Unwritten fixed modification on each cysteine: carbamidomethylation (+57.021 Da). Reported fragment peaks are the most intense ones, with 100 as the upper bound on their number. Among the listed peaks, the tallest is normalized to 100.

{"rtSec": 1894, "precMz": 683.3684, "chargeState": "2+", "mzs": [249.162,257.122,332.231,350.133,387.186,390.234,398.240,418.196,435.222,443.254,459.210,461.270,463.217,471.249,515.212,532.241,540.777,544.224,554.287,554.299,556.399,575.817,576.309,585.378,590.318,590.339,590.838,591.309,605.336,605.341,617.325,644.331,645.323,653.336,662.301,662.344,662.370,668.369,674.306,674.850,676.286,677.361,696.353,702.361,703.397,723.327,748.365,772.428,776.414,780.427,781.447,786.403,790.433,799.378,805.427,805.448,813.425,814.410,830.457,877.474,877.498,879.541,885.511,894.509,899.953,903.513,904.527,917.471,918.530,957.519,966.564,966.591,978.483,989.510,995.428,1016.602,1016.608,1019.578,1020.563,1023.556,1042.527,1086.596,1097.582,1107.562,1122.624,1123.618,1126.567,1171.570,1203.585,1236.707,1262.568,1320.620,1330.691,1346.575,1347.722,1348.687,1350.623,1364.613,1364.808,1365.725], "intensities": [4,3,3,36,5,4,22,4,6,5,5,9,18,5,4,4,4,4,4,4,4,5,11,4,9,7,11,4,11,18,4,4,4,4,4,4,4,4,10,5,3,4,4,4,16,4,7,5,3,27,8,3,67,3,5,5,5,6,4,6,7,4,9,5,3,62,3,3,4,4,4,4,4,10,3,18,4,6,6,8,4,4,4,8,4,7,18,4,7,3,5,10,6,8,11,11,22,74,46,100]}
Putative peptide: GEYIISIEEKGK
Reliability: 99%
Close rivals: nothing close
Calculated monoisotopic mass: 1364.7187 Da; Mass error: +2.6 ppm; Share of listed intensity explained: 40%; Backbone bonds with an ion: 8 of 11; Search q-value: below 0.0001; Measured neutral mass: 1364.722 Da
What each peak is:
332.231  y3
461.270  y4
590.318  y5
703.397  y6
790.433  y7
903.513  y8
1016.602  y9
590.339  y10^2+
350.133  b3
463.217  b4
576.309  b5
776.414  b7
443.254  y4-H2O
772.428  y7-H2O
885.511  y8-H2O
645.323  b6-H2O
435.222  a4
674.850  p-NH3^2+
1365.725  p
387.186  int. EEK
459.210  int. SIEE

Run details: Sampled organism(s): Chryseobacterium nematophagum. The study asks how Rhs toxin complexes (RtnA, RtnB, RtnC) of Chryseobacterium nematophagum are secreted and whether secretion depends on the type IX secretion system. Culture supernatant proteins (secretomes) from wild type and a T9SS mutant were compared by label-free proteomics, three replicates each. The sample: material: culture supernatant (secreted proteins); genotype: wild type; time: overnight culture; extract: TCA precipitation. Proteins were proteolysed with trypsin. For these measurements the instrument was timsTOF HT.